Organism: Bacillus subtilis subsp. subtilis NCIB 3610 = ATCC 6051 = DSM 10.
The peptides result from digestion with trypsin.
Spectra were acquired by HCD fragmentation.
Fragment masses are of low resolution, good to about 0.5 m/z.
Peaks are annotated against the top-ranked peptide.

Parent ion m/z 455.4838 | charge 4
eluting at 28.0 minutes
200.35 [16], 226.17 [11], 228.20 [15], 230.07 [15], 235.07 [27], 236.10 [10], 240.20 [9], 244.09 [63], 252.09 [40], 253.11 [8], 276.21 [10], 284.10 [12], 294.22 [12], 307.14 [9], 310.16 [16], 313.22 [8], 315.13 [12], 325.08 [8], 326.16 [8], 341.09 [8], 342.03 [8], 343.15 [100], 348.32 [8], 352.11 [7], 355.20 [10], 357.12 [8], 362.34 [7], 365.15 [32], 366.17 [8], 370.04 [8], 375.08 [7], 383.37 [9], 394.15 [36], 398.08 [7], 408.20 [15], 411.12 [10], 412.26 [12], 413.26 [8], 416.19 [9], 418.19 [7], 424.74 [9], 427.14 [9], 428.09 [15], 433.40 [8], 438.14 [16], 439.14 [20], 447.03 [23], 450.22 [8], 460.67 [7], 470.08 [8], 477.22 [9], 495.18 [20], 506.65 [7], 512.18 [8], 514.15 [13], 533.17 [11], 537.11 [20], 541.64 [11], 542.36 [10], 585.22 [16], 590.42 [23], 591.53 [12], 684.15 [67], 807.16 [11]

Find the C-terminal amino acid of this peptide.
K, lysine.

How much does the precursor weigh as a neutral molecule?
The value is 1817.906 Da, the product of (m/z − 1.00728) and 4.

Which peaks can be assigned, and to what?
| m/z | ion |
|---|---|
| 310.16 | y2 +YK |
| 514.15 | y4 +GF |
| 585.22 | y5 +A |
| 541.64 | y10^2 |
| 590.42 | y11^2 +P |
| 394.15 | y11^3 |
| 252.09 | b2 +NH |
| 365.15 | b3 +I |
| 512.18 | b4 +F |
| 433.40 | b8^2 |
| 235.07 | b2-NH3 |
| 495.18 | b4-NH3 |
| 412.26 | y7^2 or b11^3 |
| 366.17 | b3 M+1 |

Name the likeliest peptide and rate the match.
NHIFKPAGMTHAGFYK - 0.99

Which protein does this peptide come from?
Putative penicillin-binding protein PbpX (pbpX, O31773), residues 243 to 258.

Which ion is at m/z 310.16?
The ion y2 accounts for m/z 310.16: the last 2 residues (YK), charge 1+.

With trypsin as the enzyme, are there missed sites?
No missed sites.

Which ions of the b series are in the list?
b2, b3, b4 and b8.